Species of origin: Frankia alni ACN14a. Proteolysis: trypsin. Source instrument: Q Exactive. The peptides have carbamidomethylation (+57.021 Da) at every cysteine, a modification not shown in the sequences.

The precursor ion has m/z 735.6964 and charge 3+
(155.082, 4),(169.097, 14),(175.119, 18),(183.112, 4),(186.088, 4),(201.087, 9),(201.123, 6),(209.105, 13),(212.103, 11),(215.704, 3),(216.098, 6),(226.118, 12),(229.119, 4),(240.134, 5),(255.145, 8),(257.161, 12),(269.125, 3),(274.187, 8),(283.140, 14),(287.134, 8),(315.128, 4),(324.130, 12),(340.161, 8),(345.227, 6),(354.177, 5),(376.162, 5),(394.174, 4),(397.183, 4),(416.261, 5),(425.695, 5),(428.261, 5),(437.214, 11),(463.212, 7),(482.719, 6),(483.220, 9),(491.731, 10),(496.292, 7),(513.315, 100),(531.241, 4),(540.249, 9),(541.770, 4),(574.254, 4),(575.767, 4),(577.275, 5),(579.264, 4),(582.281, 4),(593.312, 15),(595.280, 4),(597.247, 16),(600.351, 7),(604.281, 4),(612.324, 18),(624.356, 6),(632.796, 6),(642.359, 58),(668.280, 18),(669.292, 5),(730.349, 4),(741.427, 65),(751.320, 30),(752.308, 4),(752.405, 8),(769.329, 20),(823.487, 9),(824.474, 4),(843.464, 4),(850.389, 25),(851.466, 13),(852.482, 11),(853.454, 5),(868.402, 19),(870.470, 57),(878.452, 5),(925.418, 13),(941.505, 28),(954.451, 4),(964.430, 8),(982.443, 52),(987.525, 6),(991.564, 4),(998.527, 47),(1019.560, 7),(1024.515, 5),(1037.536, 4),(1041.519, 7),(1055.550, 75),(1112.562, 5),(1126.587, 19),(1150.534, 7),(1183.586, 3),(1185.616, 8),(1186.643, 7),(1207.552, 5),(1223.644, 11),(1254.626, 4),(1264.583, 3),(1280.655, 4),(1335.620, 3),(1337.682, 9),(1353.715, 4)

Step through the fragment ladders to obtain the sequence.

Precursor m/z 735.6964 at 3+ works out to 2204.067 Da neutral mass.

y-ion ladder, read starting at the C-terminus, from H2O plus a proton (19.018):
y1 175.119: +156.101 = R
y2 274.187: +99.068 = V
y3 345.227: +71.040 = A
y4 416.261: +71.034 = A
y5 513.315: +97.054 = P
y6 642.359: +129.044 = E
y7 741.427: +99.068 = V
y8 870.470: +129.043 = E
y9 941.505: +71.035 = A
y10 998.527: +57.022 = G
y11 1055.550: +57.023 = G
y12 1126.587: +71.037 = A
y13 1223.644: +97.057 = P
y14 1280.655: +57.011 = G
y15 1337.682: +57.027 = G
Intact peptide (MH+) less the final y ion: 867.39 = residues not identified by this step

Beginning at a proton (1.007), read the b ions from the N-terminus:
b2 209.105: +208.098 = a gap that could be A + H
b3 324.130: +115.025 = D
b4 437.214: +113.084 = L/I
b5 597.247: +160.033 = C(+57.02)
b6 668.280: +71.033 = A
b7 769.329: +101.049 = T
b8 868.402: +99.073 = V
b9 925.418: +57.016 = G
b10 982.443: +57.025 = G
b12 1150.534: +168.091 = a gap that could be A + P
b13 1207.552: +57.018 = G
b14 1264.583: +57.031 = G
b15 1335.620: +71.037 = A

Sequence with mass gaps: (208.098 Da)DLCATVGGPAGGAEVEPAAVR. Mass does not tell L from I, so L stands for either.

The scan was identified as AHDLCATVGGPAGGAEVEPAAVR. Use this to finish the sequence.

The gap of 208.098 is AH, calculated 208.096.
Calculated mass 2204.064 Da; observed 2204.067 Da.

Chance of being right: 99%
Fragment assignments: [(513.315, "y5"), (1055.550, "y11"), (741.427, "y7"), (642.359, "y6"), (870.470, "y8"), (982.443, "b10"), (998.527, "y10"), (751.320, "b7-H2O"), (941.505, "y9"), (850.389, "b8-H2O"), (769.329, "b7"), (1126.587, "y12"), (868.402, "b8"), (175.119, "y1"), (612.324, "y13^2"), (668.280, "b6"), (597.247, "b5"), (283.140, "int. GGPA"), (169.097, "int. PA"), (925.418, "b9"), (209.105, "b2"), (257.161, "y5^2"), (324.130, "b3"), (226.118, "int. GPA"), (1223.644, "y13"), (212.103, "int. GGP"), (437.214, "b4"), (491.731, "b10^2"), (540.249, "b11^2"), (1337.682, "y15"), (201.087, "int. AE"), (483.220, "int. PAGGAE"), (964.430, "b10-H2O"), (274.187, "y2"), (496.292, "y5-NH3"), (1150.534, "b12"), (463.212, "b9^2"), (345.227, "y3"), (482.719, "b10-H2O^2"), (624.356, "y6-H2O"), (201.123, "int. TV"), (632.796, "b14^2"), (416.261, "y4"), (354.177, "int. PAGGA"), (853.454, "y8-NH3"), (376.162, "b7-H2O^2"), (1207.552, "b13"), (425.695, "b8-H2O^2"), (240.134, "int. PAA"), (575.767, "b12^2"), (155.082, "int. GP"), (183.112, "int. TV-H2O"), (954.451, "a10"), (229.119, "int. DL"), (595.280, "b13-H2O^2"), (186.088, "int. AGG"), (315.128, "int. GGAE"), (1037.536, "y11-H2O"), (1280.655, "y14"), (531.241, "b11-H2O^2"), (604.281, "b13^2"), (1335.620, "b15"), (1264.583, "b14")]